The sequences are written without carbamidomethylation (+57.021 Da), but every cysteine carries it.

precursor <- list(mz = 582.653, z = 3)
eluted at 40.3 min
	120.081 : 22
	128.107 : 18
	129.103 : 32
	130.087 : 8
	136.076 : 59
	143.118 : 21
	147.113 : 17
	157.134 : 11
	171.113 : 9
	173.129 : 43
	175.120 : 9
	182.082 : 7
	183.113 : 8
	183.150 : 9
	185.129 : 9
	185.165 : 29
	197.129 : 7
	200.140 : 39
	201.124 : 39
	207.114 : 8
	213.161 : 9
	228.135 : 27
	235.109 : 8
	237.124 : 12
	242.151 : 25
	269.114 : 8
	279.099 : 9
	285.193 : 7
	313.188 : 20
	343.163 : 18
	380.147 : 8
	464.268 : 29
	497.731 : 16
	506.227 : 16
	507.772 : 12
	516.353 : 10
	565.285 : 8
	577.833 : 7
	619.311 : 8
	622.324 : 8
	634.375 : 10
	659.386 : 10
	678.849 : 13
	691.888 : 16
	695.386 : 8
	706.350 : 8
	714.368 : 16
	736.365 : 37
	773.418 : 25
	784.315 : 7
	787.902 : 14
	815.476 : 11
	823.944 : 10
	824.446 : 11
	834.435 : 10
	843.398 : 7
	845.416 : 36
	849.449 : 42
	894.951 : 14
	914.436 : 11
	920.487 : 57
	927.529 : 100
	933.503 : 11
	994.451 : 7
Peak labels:
147.113,y1
927.529,y9
464.268,y9++
577.833,y11++
634.375,y12++
691.888,y13++
773.418,y14++
823.944,y15++
201.124,b2
706.350,b6
129.103,y1-H2O
130.087,y1-NH3
183.113,b2-H2O
173.129,a2
343.163,internal-DIN
380.147,internal-TYD
506.227,internal-YDIN
136.076,immonium Y
824.446,y15++ isotope
Top candidate: VTYDINIPAGIKEGQK, 0.99
PTMs: none | Matched intensity: 40% | Backbone bonds with an ion: 8 of 15 | Residues whose order the peaks leave open: P8-Q15
Likely co-fragmented peptide: AGIALNDNFVK (2+, m/z 581.32): b3 242.151, b4 313.188, y5 622.324, y6 736.365, y7 849.449, y8 920.487

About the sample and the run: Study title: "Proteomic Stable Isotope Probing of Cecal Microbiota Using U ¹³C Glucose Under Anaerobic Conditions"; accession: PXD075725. Sample details: organism: mouse cecal microbiota; treatment: 100% U-13C glucose labelling; medium: deoxygenated M9 medium with 0.3 g/L sodium thioglycolate; setting: anaerobic incubation. Digested with trypsin. Fragmentation by HCD; spectra measured on Orbitrap Fusion Lumos.